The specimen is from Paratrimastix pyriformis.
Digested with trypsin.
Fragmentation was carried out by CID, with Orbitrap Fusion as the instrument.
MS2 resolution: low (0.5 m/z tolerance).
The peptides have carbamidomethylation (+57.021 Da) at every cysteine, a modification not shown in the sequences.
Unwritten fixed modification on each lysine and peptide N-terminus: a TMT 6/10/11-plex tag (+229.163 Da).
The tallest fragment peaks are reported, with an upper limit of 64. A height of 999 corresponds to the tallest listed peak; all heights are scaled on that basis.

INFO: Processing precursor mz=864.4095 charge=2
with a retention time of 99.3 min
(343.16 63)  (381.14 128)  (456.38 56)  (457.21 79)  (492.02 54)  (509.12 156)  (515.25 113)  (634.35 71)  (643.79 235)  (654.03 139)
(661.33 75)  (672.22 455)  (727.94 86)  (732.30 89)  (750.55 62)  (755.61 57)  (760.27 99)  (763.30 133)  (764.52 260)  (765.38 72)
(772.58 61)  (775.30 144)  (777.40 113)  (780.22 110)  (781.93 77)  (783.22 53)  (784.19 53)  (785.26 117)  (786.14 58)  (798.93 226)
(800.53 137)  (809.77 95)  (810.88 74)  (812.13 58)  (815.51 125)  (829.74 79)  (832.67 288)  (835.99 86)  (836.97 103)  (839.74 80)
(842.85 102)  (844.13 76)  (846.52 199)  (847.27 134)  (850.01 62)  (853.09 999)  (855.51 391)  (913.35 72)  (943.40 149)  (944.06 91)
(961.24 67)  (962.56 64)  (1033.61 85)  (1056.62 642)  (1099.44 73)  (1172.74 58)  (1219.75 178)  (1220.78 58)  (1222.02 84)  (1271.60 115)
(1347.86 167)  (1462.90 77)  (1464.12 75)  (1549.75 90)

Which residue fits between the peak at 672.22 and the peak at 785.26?
The gap equals 113.04 and corresponds to leucine or isoleucine (L/I), which has a residue mass of 113.08.

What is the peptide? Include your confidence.
TALDGQQIYQDSC
P(correct): 0.99

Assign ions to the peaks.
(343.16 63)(?)  (381.14 128)(y3)  (456.38 56)(?)  (457.21 79)(?)  (492.02 54)(y4-17)  (509.12 156)(y4)  (515.25 113)(b3)  (634.35 71)(?)  (643.79 235)(?)  (654.03 139)(?)
(661.33 75)(?)  (672.22 455)(y5)  (727.94 86)(?)  (732.30 89)(?)  (750.55 62)(?)  (755.61 57)(?)  (760.27 99)(?)  (763.30 133)(?)  (764.52 260)(?)  (765.38 72)(?)
(772.58 61)(?)  (775.30 144)(?)  (777.40 113)(?)  (780.22 110)(?)  (781.93 77)(?)  (783.22 53)(?)  (784.19 53)(?)  (785.26 117)(y6)  (786.14 58)(y6 M+1)  (798.93 226)(?)
(800.53 137)(?)  (809.77 95)(?)  (810.88 74)(?)  (812.13 58)(?)  (815.51 125)(b6)  (829.74 79)(?)  (832.67 288)(?)  (835.99 86)(?)  (836.97 103)(?)  (839.74 80)(?)
(842.85 102)(?)  (844.13 76)(?)  (846.52 199)(?)  (847.27 134)(?)  (850.01 62)(?)  (853.09 999)(?)  (855.51 391)(parent-18^2)  (913.35 72)(y7)  (943.40 149)(b7)  (944.06 91)(?)
(961.24 67)(?)  (962.56 64)(?)  (1033.61 85)(?)  (1056.62 642)(b8)  (1099.44 73)(?)  (1172.74 58)(?)  (1219.75 178)(b9)  (1220.78 58)(b9 M+1)  (1222.02 84)(?)  (1271.60 115)(?)
(1347.86 167)(b10)  (1462.90 77)(b11)  (1464.12 75)(?)  (1549.75 90)(b12)

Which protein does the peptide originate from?
Heterogeneous nuclear ribonucleoprotein L (PAPYR_4141, A0ABQ8UKL2), residues 176 to 188.